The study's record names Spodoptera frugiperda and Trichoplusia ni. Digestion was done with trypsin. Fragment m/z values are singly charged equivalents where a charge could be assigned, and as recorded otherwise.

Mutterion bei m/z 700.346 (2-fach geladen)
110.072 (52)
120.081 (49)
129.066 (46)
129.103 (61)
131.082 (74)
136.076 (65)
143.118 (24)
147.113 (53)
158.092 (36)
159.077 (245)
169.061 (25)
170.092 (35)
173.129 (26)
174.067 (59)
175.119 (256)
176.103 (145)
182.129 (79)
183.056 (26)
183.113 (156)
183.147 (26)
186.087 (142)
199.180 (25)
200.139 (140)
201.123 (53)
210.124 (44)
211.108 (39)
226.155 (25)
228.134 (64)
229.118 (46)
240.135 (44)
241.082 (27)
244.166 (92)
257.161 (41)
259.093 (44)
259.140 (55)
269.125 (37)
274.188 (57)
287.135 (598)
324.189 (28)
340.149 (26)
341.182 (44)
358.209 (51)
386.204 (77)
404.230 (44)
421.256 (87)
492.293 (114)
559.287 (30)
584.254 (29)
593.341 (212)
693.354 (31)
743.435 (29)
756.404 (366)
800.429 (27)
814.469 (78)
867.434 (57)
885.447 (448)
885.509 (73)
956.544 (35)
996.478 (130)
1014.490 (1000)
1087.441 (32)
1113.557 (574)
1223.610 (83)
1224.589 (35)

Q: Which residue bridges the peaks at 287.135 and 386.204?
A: gap=99.069; residue=valine (V); residue mass=99.068

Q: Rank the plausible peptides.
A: TGQVEEYTAFVR
P(correct): 99%

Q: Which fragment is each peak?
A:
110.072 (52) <?>
120.081 (49) <F immonium>
129.066 (46) <?>
129.103 (61) <?>
131.082 (74) <a(2)>
136.076 (65) <Y immonium>
143.118 (24) <?>
147.113 (53) <?>
158.092 (36) <y(1)-NH3>
159.077 (245) <b(2)>
169.061 (25) <?>
170.092 (35) <?>
173.129 (26) <?>
174.067 (59) <?>
175.119 (256) <y(1)>
176.103 (145) <?>
182.129 (79) <?>
183.056 (26) <?>
183.113 (156) <?>
183.147 (26) <?>
186.087 (142) <int. GQ>
199.180 (25) <?>
200.139 (140) <int. QV-CO>
201.123 (53) <int. VE-CO>
210.124 (44) <?>
211.108 (39) <int. VE-H2O>
226.155 (25) <?>
228.134 (64) <int. QV>
229.118 (46) <int. VE>
240.135 (44) <?>
241.082 (27) <int. EE-H2O>
244.166 (92) <?>
257.161 (41) <y(2)-NH3>
259.093 (44) <int. EE>
259.140 (55) <a(3)>
269.125 (37) <b(3)-H2O>
274.188 (57) <y(2)>
287.135 (598) <b(3)>
324.189 (28) <?>
340.149 (26) <?>
341.182 (44) <?>
358.209 (51) <a(4)>
386.204 (77) <b(4)>
404.230 (44) <y(3)-NH3>
421.256 (87) <y(3)>
492.293 (114) <y(4)>
559.287 (30) <?>
584.254 (29) <?>
593.341 (212) <y(5)>
693.354 (31) <?>
743.435 (29) <?>
756.404 (366) <y(6)>
800.429 (27) <?>
814.469 (78) <?>
867.434 (57) <y(7)-H2O>
885.447 (448) <y(7)>
885.509 (73) <?>
956.544 (35) <?>
996.478 (130) <y(8)-H2O>
1014.490 (1000) <y(8)>
1087.441 (32) <?>
1113.557 (574) <y(9)>
1223.610 (83) <y(10)-H2O>
1224.589 (35) <y(10)-NH3>

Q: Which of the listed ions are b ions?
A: b2, b3 and b4.

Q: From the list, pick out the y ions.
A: y1, y2, y3, y4, y5, y6, y7, y8 and y9.